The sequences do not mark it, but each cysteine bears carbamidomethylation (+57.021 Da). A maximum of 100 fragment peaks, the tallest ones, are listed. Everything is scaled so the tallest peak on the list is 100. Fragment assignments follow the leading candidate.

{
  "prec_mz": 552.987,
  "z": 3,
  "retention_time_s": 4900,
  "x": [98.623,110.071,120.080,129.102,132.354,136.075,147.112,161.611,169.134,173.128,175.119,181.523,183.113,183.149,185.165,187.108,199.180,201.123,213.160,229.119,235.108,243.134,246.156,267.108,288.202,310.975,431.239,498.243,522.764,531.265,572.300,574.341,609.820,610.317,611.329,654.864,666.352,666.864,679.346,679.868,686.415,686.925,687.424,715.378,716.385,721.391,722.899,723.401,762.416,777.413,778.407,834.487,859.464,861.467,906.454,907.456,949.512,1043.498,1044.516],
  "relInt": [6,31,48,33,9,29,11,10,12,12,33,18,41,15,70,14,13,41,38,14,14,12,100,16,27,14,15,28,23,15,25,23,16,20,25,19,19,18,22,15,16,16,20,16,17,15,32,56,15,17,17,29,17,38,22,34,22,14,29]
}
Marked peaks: 175.119 y1 +R; 246.156 y2 +A; 498.243 y4 +HD; 611.329 y5 +L; 861.467 y7 +HL; 431.239 y7^2+; 609.820 y10^2+ +DEI; 666.352 y11^2+ +I; 722.899 y12^2+ +I; 213.160 b2 +LV; 185.165 a2; 110.071 imm H; 610.317 y10^2+ isotope; 723.401 y12^2+ isotope
Peptide call: LVIIDEIHLLHDAR, probability 0.99
PTMs: none; Molecular formula: C75H125N21O21; Calculated mass: 1655.9359 Da; Intensity explained: 37%; Cleavages seen: 8 of 13; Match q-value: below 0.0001

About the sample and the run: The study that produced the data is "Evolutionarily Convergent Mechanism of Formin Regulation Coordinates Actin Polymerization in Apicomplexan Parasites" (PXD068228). Sampled organism(s): Toxoplasma gondii ME49. Experimental condition: strain: ME49; extract: in-gel tryptic digest. enzyme=trypsin. The instrument in this experiment was Orbitrap Eclipse.